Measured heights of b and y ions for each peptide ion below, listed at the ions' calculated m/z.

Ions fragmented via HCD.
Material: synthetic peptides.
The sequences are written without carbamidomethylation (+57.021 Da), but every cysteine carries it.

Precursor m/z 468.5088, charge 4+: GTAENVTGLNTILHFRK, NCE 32
147.113 80 y1; 159.076 200 b2; 230.114 10 b3; 294.174 40 y4(2+); 303.214 60 y2;
350.716 50 y5(2+); 359.156 40 b4; 381.233 20 y9(3+); 407.258 40 y6(2+); 433.923 30 y11(3+);
450.282 180 y3; 457.782 110 y7(2+); 473.199 170 b5; 514.804 490 y8(2+); 571.346 190 y9(2+);
587.341 430 y4; 599.856 999 y10(2+); 605.336 20 y16(3+); 650.380 659 y11(2+); 699.914 30 y12(2+);
700.425 519 y5; 730.337 30 b8; 756.936 60 y13(2+); 813.509 180 y6; 914.557 130 y7;
1028.600 100 y8; 1198.705 20 y10; 1299.753 20 y11

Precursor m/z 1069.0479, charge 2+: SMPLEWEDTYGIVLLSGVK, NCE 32
147.113 230 y1; 219.080 320 b2; 246.181 70 y2; 303.203 250 y3; 316.133 460 b3;
390.235 739 y4; 429.217 140 b4; 503.319 480 y5; 558.259 150 b5; 616.403 719 y6;
715.471 589 y7; 744.339 80 b6; 828.555 150 y8; 885.577 909 y9; 960.012 579 y17(2+);
1048.640 649 y10; 1149.688 430 y11; 1264.715 819 y12; 1393.757 909 y13; 1579.837 999 y14;
1821.963 120 y16

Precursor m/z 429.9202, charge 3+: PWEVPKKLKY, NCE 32
182.081 629 y1; 276.181 30 y4(2+); 284.139 709 b2; 310.176 440 y2; 388.755 569 y6(2+);
413.182 999 b3; 423.260 200 y3; 433.250 50 b7(2+); 438.289 150 y7(2+); 489.792 50 b8(2+);
502.811 90 y8(2+); 512.250 320 b4; 551.355 440 y4; 553.840 100 b9(2+); 595.850 529 y9(2+);
609.303 40 b5; 679.450 240 y5; 776.503 879 y6; 865.493 40 b7; 875.571 240 y7;
1004.614 70 y8

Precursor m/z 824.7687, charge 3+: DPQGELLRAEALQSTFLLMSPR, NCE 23
272.172 500 y2; 359.204 899 y3; 490.244 899 y4; 555.283 300 b10(2+); 590.801 599 b11(2+);
603.328 599 y5; 646.855 200 y11(2+); 647.344 699 b12(2+); 711.373 799 b13(2+); 716.412 599 y6;
754.889 200 b14(2+); 805.413 200 b15(2+); 863.481 599 y7; 878.947 300 b16(2+); 917.006 200 y16(2+);
935.489 599 b17(2+); 964.528 400 y8; 992.031 300 b18(2+); 1051.560 999 y9; 1057.551 400 b19(2+);
1066.580 400 y19(2+); 1101.067 200 b20(2+); 1179.619 400 y10; 1180.596 599 b11; 1293.680 400 b12;
1421.738 200 b13

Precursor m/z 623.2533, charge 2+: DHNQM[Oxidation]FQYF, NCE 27
166.086 370 y1; 253.093 60 b2; 321.619 160 b5(2+); 329.150 619 y2; 367.136 40 b3;
395.153 150 b6(2+); 457.208 20 y3; 459.182 180 b7(2+); 495.195 140 b4; 540.714 150 b8(2+);
642.230 549 b5; 789.298 350 b6; 917.357 999 b7; 1080.420 190 b8

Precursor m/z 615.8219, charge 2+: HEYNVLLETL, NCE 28
132.102 190 y1; 233.150 599 y2; 267.109 110 b2; 322.145 60 b5(2+); 362.192 70 y3;
378.687 250 b6(2+); 430.172 40 b3; 435.229 160 b7(2+); 475.276 20 y4; 499.751 40 b8(2+);
544.215 120 b4; 550.275 90 b9(2+); 643.283 629 b5; 756.367 999 b6; 869.452 599 b7;
998.494 519 b8; 1099.542 60 b9

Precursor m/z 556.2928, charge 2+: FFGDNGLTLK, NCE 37
147.113 260 y1; 260.197 180 y2; 295.144 140 b2; 352.166 20 b3; 361.245 509 y3;
474.329 80 y4; 482.759 20 y9(2+); 531.350 140 y5; 645.393 300 y6; 760.420 110 y7;
817.441 999 y8; 964.510 230 y9

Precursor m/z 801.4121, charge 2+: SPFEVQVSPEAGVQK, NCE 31
147.113 70 y1; 185.092 340 b2; 275.171 150 y2; 332.160 400 b3; 364.701 10 y7(2+);
374.240 60 y3; 431.261 240 y4; 461.203 959 b4; 502.298 320 y5; 560.271 360 b5;
631.341 50 y6; 688.330 240 b6; 728.394 729 y7; 757.896 20 y14(2+); 787.398 120 b7;
815.426 999 y8; 874.430 60 b8; 914.494 509 y9; 1042.553 440 y10; 1100.526 20 b10;
1141.621 370 y11; 1228.584 20 b12; 1270.664 160 y12; 1417.732 90 y13

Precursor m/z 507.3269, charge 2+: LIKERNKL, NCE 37
132.102 20 y1; 227.175 30 b2; 374.240 20 y3; 394.243 240 y6(2+); 441.780 40 b7(2+);
450.785 150 y7(2+); 530.341 100 y4; 659.383 300 y5; 787.478 999 y6; 882.552 30 b7;
900.562 200 y7

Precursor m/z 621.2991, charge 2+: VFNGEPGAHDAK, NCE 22
147.113 40 y1; 218.150 150 y2; 247.144 210 b2; 333.177 50 y3; 361.187 110 b3;
418.208 30 b4; 470.236 40 y4; 498.231 380 y10(2+); 512.728 50 b10(2+); 547.251 270 b5;
548.246 70 b11(2+); 571.765 240 y11(2+); 695.347 999 y7; 824.390 50 y8; 881.411 190 y9;
995.454 390 y10; 1024.448 170 b10

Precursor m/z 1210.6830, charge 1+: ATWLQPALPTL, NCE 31
173.092 30 b2; 233.150 50 y2; 330.202 999 y3; 359.171 440 b3; 443.286 160 y4;
472.255 350 b4; 600.314 110 b5; 611.376 500 y6; 697.367 30 b6; 739.435 60 y7;
768.404 130 b7; 881.488 130 b8